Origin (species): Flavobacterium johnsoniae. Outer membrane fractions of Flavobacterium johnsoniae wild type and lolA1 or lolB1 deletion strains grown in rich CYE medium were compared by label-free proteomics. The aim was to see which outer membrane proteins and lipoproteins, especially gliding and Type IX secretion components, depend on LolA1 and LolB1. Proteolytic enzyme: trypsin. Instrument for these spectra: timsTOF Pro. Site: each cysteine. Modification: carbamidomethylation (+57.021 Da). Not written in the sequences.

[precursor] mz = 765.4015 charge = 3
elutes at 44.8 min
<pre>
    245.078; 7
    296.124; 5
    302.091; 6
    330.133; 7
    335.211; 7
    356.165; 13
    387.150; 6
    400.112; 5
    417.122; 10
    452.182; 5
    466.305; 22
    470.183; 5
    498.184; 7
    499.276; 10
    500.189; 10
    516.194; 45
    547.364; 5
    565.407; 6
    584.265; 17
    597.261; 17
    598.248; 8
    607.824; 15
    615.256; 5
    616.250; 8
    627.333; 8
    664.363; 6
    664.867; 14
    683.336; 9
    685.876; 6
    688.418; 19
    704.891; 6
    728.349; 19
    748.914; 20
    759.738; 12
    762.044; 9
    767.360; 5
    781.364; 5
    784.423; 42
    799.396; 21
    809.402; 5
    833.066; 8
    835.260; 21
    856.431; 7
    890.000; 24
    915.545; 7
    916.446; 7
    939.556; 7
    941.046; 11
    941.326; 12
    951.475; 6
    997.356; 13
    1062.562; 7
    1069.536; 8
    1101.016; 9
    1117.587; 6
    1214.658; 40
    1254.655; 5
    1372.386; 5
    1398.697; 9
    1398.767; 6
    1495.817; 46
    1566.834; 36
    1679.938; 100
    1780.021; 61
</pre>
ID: DGEDVVIAPAIPDSDIPAKFPK (prob. 0.90)
Mods: none
Elemental formula: C104H164N24O34
Theoretical neutral mass: 2293.1842 Da
Bond coverage: 10 of 21
Observed mass: 2293.183 Da
Stretches of unproven order: D1-D4, D13-S14, D15-K22
What each peak is:
915.55  y8
1117.59  y10
1214.66  y11
607.82  y11++
664.36  y12++
1398.77  y13
1495.82  y14
1566.83  y15
1679.94  y16
890.00  y17++
939.56  y18++
417.12  b4
516.19  b5
615.26  b6
728.35  b7
799.40  b8
498.18  b5-H2O
597.26  b6-H2O
781.36  b8-H2O
1062.56  b11-H2O
759.74  precursor-NH3+++
245.08  int ED